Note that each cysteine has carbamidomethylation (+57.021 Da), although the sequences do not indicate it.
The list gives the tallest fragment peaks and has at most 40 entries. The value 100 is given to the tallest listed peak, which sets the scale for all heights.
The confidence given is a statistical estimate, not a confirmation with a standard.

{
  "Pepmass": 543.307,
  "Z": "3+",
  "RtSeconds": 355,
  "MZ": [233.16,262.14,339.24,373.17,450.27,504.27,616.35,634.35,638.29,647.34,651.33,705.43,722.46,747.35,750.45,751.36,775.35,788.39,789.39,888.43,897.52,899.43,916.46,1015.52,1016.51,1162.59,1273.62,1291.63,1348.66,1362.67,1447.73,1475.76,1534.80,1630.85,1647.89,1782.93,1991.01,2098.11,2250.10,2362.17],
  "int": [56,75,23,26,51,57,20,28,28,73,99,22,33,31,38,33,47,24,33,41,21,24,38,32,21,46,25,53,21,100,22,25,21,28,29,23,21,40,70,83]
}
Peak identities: y6 (647.34)
ID: AGILVWDLITEVNGK (prob. 0.60)
Precursor neutral mass: 1626.899 Da

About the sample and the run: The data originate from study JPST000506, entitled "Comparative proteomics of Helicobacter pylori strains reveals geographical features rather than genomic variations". Recorded for this sample: organism: Helicobacter pylori. Digestion of the proteins employed trypsin.